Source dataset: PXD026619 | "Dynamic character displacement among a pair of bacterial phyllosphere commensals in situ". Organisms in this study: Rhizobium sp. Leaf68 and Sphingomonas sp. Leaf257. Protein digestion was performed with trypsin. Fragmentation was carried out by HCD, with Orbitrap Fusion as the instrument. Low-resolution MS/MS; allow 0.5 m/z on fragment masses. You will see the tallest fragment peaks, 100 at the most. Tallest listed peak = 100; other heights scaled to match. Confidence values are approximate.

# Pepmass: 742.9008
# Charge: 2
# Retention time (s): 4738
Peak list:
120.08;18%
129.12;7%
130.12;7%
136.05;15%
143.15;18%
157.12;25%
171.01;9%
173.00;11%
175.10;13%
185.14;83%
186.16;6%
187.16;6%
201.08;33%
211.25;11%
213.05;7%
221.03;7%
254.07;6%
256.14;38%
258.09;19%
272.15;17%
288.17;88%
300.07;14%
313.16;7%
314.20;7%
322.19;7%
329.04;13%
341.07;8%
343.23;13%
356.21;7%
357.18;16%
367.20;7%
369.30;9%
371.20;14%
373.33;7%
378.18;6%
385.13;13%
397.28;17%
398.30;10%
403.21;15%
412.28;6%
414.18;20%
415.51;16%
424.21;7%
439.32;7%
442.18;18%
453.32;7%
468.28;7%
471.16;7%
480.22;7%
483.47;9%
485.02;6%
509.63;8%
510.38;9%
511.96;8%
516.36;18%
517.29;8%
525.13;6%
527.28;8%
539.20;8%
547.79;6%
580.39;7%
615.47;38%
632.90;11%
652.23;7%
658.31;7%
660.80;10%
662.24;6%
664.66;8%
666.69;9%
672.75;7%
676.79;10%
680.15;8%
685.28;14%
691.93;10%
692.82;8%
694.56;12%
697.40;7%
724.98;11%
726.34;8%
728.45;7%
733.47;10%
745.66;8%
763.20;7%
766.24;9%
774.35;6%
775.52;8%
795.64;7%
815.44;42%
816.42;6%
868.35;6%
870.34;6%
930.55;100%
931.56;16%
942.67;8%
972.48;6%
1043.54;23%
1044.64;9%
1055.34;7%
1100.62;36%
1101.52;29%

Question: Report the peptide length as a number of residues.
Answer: Peptide length = 14 residues.

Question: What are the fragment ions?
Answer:
  175.10 y1+ +R
  288.17 y2+ +L
  403.21 y3+ +D
  516.36 y4+ +I
  815.44 y7+ +AEV
  930.55 y8+ +D
  1043.54 y9+ +I
  1100.62 y10+ +G
  185.14 b2+ +LA
  256.14 b3+ +A
  385.13 b4+ +E
  442.18 b5+ +G
  870.34 b9+
  726.34 y6-H2O+
  367.20 b4-H2O+
  424.21 b5-H2O+
  652.23 b7-H2O+
  357.18 a4+
  414.18 a5+
  527.28 a6+
  157.12 a2+ or y1-H2O+
  615.47 y5+ or y11++
  517.29 y4+ isotope
  816.42 y7+ isotope
  931.56 y8+ isotope
  1044.64 y9+ isotope
  1101.52 y10+ isotope

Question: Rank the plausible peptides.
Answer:
  LAAEGIDAEVIDLR (99%)

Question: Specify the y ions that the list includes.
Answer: y1, y2, y3, y4, y7, y8, y9 and y10.

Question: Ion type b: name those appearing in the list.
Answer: b2, b3, b4, b5 and b9.